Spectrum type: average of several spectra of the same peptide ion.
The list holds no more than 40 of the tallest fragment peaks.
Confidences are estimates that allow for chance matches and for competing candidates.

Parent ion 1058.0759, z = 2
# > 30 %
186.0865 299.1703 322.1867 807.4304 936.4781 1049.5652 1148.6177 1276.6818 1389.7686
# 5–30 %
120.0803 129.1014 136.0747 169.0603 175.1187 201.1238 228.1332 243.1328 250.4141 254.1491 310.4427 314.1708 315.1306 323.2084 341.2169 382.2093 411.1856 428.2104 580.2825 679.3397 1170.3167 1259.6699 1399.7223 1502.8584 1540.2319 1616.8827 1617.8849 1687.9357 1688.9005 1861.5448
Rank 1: GQLEANLLQVLEKVEEFR
Reliability: 99%
Not ruled out: none found
Modifications: none
Molecular formula: C94H155N25O30
Monoisotopic mass: 2114.1372 Da
Matched intensity: 78%
Cleavages seen: 14 of 17
Protein match: Keratin, type II cytoskeletal 80 (KRT80, Q6KB66)
Residues: 151-168
Taxon: Homo sapiens
Order taken from the database: G1-Q2, V14-E16
Ions assigned:
- 120.0803: imm F
- 169.0603: b2-NH3
- 175.1187: y1
- 186.0865: b2
- 228.1332: int(NL)
- 243.1328: int(LE)
- 299.1703: b3
- 314.1708: int(LEA)
- 315.1306: int(EAN)
- 322.1867: y2
- 341.2169: int(NLL)
- 411.1856: b4-NH3
- 428.2104: b4
- 679.3397: y5
- 807.4304: y6
- 936.4781: y7
- 1049.5652: y8
- 1148.6177: y9
- 1259.6699: y10-NH3
- 1276.6818: y10
- 1389.7686: y11
- 1502.8584: y12
- 1616.8827: y13
- 1617.8849: y13 isotope
- 1687.9357: y14

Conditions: Taxonomy: Homo sapiens. Fragmentation mode: HCD.